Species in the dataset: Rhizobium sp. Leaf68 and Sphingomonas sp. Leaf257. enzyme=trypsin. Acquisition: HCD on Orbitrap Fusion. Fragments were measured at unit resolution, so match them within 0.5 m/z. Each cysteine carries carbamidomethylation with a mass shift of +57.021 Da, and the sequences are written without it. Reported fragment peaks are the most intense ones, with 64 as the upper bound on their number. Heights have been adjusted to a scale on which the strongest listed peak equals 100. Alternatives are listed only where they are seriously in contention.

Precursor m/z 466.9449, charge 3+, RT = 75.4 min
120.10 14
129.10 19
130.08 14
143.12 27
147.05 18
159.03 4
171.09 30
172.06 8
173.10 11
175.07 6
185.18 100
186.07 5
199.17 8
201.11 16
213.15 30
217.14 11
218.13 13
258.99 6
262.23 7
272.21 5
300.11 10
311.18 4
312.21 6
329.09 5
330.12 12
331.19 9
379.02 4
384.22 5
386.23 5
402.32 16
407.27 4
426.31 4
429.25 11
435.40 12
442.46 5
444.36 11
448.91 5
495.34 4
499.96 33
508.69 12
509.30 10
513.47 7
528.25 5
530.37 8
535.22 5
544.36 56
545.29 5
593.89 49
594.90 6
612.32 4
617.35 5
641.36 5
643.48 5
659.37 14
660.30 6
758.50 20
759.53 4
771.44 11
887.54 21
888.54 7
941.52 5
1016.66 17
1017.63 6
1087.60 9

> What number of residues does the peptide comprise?
13 residues.

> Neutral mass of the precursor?
Result 1397.813 Da; calc: (m/z − 1.00728) × 3.

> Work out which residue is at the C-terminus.
The residue is lysine (K).

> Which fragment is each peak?
147.05 y1; 218.13 y2; 331.19 y3; 402.32 y4; 530.37 y5; 659.37 y6; 330.12 y6(2+); 758.50 y7; 887.54 y8; 444.36 y8(2+); 1016.66 y9; 508.69 y9(2+); 1087.60 y10; 544.36 y10(2+); 593.89 y11(2+); 643.48 y12(2+); 429.25 y12(3+); 213.15 b2; 312.21 b3; 641.36 b6; 129.10 y1-H2O; 201.11 y2-NH3; 384.22 y4-H2O; 426.31 b8-H2O(2+); 185.18 a2; 435.40 b8(2+) or y8-H2O(2+); 660.30 y6+i; 759.53 y7+i; 888.54 y8+i; 1017.63 y9+i

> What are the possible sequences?
* LVVAEEVEKALAK: 0.99

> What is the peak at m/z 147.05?
m/z 147.05: y1, the last residue (K), charge 1+.

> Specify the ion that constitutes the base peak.
m/z 185.18 is labelled a2, which refers to the first 2 residues (LV), charge 1+, minus CO.